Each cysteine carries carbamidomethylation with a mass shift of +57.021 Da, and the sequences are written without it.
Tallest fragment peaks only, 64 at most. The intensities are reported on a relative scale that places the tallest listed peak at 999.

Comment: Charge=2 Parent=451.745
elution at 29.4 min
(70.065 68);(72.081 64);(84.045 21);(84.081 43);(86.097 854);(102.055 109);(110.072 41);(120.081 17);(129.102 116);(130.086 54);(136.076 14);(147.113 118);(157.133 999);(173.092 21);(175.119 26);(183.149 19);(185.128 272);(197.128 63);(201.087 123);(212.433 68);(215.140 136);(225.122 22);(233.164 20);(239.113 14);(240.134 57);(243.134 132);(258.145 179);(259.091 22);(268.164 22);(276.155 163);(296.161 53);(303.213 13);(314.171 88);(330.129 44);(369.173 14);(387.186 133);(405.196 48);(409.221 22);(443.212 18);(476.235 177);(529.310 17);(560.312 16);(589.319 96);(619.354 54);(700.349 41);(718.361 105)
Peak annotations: 147.113 -> y1, 276.155 -> y2, 405.196 -> y3, 476.235 -> y4, 589.319 -> y5, 718.361 -> y6, 185.128 -> b2, 314.171 -> b3, 129.102 -> y1-H2O, 130.086 -> y1-NH3, 258.145 -> y2-H2O, 387.186 -> y3-H2O, 700.349 -> y6-H2O, 296.161 -> b3-H2O, 157.133 -> a2, 173.092 -> int AE-CO, 201.087 -> int AE, 215.140 -> int LE-CO, 225.122 -> int LE-H2O, 243.134 -> int LE, 259.091 -> int EE, 330.129 -> int AEE, 443.212 -> int ELAE, 84.045 -> Imm-E-H2O, 84.081 -> Imm-K-NH3, 86.097 -> Imm-L/I, 102.055 -> Imm-E
Top candidate: ALELAEEK (99%)
Modifications: none | Chemical formula: C39H67N9O15 | Theoretical neutral mass: 901.4757 Da | Intensity explained: 87% | Backbone bonds with an ion: 6 of 7 | Precursor neutral mass: 901.475 Da

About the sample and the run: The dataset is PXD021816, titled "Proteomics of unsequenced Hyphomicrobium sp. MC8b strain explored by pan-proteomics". The sample originates from Hyphomicrobium sp. MC8b. enzyme=trypsin. Data acquired on Q Exactive HF.